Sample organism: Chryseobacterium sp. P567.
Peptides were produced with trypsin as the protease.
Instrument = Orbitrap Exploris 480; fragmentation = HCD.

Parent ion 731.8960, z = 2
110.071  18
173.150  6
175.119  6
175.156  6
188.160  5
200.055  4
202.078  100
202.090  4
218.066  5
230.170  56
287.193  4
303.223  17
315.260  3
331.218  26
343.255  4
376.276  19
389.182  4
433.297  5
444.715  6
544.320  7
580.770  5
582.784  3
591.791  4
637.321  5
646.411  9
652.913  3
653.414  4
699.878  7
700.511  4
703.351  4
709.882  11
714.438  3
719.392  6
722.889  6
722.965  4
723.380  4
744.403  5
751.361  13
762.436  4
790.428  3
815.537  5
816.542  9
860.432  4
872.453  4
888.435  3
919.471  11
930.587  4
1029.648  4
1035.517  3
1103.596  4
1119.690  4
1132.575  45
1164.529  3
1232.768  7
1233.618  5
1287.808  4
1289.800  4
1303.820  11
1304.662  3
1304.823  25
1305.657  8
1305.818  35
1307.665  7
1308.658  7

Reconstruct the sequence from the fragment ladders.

The precursor ion at m/z 731.8960 carries charge 2+, so its neutral mass is 1461.777 Da.

From a start of water plus a proton (19.018), the y ions read from the C-terminal end:
y1 175.119: +156.101 = R
y? 544.320: +369.201 = a stretch that the mass alone does not identify
y? 744.403: +200.083 = a gap that may be A + E (this step gives no order)
y? 872.453: +128.050 = Q
y? 1035.517: +163.064 = Y
y? 1132.575: +97.058 = P
Spacing between the final y ion and MH+: 330.21 = T with the terminal +229.16

b ladder, starting at 1.007 for a proton, read from the N-terminus:
b1 331.218: +330.211 = T with the terminal +229.16
b? 719.392: +388.174 = a stretch that the mass alone does not identify
b? 790.428: +71.036 = A
b? 919.471: +129.043 = E
b? 1103.596: +184.125 = a gap that may be A + L/I (this step gives no order)
How far from the last b ion to MH+ minus water? 341.18 = a stretch that the mass alone does not identify

Joining the ladders at b 1103.596 and y 175.119: 185.08 = a gap that may be A + N, or G + Q (this step gives no order)

Result: [TMT6plex]-TPYQAE{184.125}{185.08}R, incomplete where a mass is shown.

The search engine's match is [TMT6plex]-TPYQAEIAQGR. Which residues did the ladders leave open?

IA accounts for the 184.125 gap (calc. 184.121).
QG accounts for the 185.08 gap (calc. 185.080).
The peptide's calculated mass is 1461.778 Da.

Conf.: very strong, 99%
Peak assignments: 175.119 (y1 +R); 544.320 (y5); 744.403 (y7 +AE); 872.453 (y8 +Q); 1035.517 (y9 +Y); 1132.575 (y10 +P); 331.218 (b1 +[TMT6plex]-T); 719.392 (b4 +PYQ); 790.428 (b5 +A); 919.471 (b6 +E); 1103.596 (b8 +IA); 303.223 (a1); 762.436 (a5); 722.889 (parent-H2O++); 723.380 (parent-NH3++); 389.182 (int(PYQ)); 230.170 (cleaved tag)